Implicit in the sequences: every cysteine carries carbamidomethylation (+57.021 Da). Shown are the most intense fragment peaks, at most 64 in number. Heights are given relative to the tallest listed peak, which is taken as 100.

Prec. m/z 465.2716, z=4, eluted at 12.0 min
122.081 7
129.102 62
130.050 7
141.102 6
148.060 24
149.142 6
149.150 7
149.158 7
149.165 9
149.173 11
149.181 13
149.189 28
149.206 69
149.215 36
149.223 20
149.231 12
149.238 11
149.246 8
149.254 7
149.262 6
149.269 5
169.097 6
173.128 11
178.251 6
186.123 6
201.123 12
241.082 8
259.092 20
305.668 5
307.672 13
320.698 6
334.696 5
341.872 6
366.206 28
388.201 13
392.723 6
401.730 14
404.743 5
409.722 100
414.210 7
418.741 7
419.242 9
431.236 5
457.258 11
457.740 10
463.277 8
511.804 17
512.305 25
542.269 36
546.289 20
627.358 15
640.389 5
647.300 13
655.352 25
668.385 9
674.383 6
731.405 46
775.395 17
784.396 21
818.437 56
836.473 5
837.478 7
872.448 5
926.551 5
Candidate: SPRKGAAPAPPGKTGPAVAK
Assignment confidence: 0.60
Neutral mass: 1857.057 Da
Peaks accounted for: 129.102 -> y1-18, 201.123 -> y2-17, 334.696 -> b7^2, 418.741 -> b9^2, 463.277 -> y10^2, 511.804 -> y11^2, 640.389 -> a7, 668.385 -> b7, 836.473 -> b9

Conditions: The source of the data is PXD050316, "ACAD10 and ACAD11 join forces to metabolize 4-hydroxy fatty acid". Source organism: Homo sapiens. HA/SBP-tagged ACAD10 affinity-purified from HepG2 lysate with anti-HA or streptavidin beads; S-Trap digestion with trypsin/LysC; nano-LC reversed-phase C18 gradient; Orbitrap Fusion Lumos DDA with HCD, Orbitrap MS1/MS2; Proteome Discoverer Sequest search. Recorded for this sample: material: cell lysate affinity pull-down; extract: anti-HA pull-down. MS instrument: Orbitrap Fusion Lumos | fragmentation: HCD.